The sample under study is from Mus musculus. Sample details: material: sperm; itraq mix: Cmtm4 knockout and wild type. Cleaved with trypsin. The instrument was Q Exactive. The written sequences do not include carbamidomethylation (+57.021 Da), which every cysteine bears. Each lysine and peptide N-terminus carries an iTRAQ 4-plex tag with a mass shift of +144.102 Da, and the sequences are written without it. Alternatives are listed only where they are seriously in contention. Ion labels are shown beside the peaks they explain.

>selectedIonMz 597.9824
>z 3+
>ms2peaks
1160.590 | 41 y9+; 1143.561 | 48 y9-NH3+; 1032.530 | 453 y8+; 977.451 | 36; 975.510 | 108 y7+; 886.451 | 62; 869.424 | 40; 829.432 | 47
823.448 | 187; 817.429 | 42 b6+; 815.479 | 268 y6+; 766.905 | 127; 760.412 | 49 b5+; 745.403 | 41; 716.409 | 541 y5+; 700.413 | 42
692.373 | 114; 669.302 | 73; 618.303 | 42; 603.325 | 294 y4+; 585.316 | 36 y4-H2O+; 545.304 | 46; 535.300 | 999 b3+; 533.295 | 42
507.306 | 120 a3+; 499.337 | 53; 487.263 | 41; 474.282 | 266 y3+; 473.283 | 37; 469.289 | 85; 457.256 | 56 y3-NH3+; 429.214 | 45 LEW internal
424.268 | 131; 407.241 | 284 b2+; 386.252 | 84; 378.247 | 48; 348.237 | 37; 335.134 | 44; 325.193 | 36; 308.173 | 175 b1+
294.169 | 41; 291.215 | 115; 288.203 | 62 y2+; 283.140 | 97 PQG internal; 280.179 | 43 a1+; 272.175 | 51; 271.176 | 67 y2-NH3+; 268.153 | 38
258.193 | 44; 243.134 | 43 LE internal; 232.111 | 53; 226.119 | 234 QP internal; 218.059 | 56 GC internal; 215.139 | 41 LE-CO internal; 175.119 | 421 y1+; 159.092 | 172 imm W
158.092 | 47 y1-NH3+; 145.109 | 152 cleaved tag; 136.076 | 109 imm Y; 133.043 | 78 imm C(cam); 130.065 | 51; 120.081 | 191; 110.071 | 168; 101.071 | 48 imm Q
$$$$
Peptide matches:
1. YVQPQGCVLEWIR (firm, 99%)
Modified residues: only the fixed ones
Molecular formula: C79[13C]3H126N21[15N]O21S
Calculated mass: 1790.9260 Da
Precursor error: -0.3 ppm
Matched intensity: 71%
Cleavages seen: 12 of 12
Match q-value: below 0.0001
Protein match: Putative phospholipase B-like 2 (Plbd2, Q3TCN2)
Organism: Mus musculus
Measured neutral mass: 1790.925 Da